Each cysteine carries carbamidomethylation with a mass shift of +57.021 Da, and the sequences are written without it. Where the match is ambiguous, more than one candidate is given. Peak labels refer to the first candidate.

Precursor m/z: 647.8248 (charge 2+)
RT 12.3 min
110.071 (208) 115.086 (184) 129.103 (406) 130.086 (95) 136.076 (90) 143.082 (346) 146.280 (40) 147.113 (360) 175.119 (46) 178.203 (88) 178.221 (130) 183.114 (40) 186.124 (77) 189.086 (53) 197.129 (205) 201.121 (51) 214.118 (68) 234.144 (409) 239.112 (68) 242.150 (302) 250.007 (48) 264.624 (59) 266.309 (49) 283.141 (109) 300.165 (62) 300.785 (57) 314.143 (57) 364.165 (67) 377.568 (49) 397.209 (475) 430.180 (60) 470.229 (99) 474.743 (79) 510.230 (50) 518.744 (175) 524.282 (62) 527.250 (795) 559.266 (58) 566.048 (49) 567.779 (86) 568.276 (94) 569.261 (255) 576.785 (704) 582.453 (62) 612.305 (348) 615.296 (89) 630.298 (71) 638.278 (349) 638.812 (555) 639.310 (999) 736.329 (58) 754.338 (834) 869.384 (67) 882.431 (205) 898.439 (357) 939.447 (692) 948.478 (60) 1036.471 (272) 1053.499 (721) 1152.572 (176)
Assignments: 147.113 (y1+ +K) | 234.144 (y2+ +S) | 397.209 (y3+ +Y) | 569.261 (y5+ +GD) | 754.338 (y7+ +GQ) | 882.431 (y8+ +K) | 939.447 (y9+ +G) | 470.229 (y9++) | 1053.499 (y10+ +N) | 527.250 (y10++) | 1152.572 (y11+ +V) | 576.785 (y11++) | 612.305 (y12++ +A) | 143.082 (b2+ +AA) | 242.150 (b3+ +V) | 898.439 (b10+) | 129.103 (y1-H2O+) | 130.086 (y1-NH3+) | 736.329 (y7-H2O+) | 1036.471 (y10-NH3+) | 518.744 (y10-NH3++) | 567.779 (y11-H2O++) | 568.276 (y11-NH3++) | 524.282 (b6-NH3+) | 115.086 (a2+) | 638.812 (precursor-H2O++) | 639.310 (precursor-NH3++) | 186.124 (internal-GK) | 214.118 (internal-VN) | 300.165 (internal-NGK) | 136.076 (immonium Y)
Peptide: AAVNGKGQGDYSK
Match confidence: 0.99
Modifications: none | Chemical formula: C54H87N17O20 | Calculated mass: 1293.6313 Da | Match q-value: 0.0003 | Observed mass: 1293.635 Da | Stretches of unproven order: G7-Q8, G9-D10

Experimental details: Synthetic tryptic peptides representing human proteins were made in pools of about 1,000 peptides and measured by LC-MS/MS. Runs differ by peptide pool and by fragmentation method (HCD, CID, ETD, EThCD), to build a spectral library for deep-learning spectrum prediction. Recorded for this sample: run type: standard; material: synthetic tryptic peptide pool. For these measurements the instrument was Orbitrap Fusion ETD and fragmentation was done by HCD. The sample consists of synthetic peptides.